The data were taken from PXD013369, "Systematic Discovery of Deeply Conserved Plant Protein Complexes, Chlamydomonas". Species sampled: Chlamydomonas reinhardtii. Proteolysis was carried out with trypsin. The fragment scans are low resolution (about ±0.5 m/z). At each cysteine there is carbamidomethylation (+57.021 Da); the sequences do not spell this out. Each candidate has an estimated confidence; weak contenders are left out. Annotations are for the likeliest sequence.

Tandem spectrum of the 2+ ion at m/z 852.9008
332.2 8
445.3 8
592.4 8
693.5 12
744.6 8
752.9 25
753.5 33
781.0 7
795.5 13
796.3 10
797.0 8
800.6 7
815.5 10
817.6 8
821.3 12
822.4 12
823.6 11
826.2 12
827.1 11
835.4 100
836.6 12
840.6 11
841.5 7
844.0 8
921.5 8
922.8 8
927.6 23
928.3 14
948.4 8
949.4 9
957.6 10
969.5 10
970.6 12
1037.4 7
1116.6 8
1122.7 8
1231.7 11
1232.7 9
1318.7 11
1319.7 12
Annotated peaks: 332.2: y3 | 445.3: y4 | 592.4: y5 | 693.5: y6 | 822.4: y7 | 969.5: y8 | 1116.6: y9 | 1231.7: y10 | 1318.7: y11 | 752.9: y12^2 | 844.0: precursor-H2O^2 | 1232.7: y10 isotope
Peptide candidates:
#1 LSWSDM[Oxidation]FETFLANK: 0.99
PTMs: oxidation on M6 | Calculated mass: 1703.7865 Da | Precursor error: +0.3 ppm | From protein: 2-oxoglutarate dehydrogenase, mitochondrial (CHLRE_12g537200v5, A0A2K3D581) | Residues: 252-265 | Species: Chlamydomonas reinhardtii | Order not shown by the fragments: L1-S2, A12-K14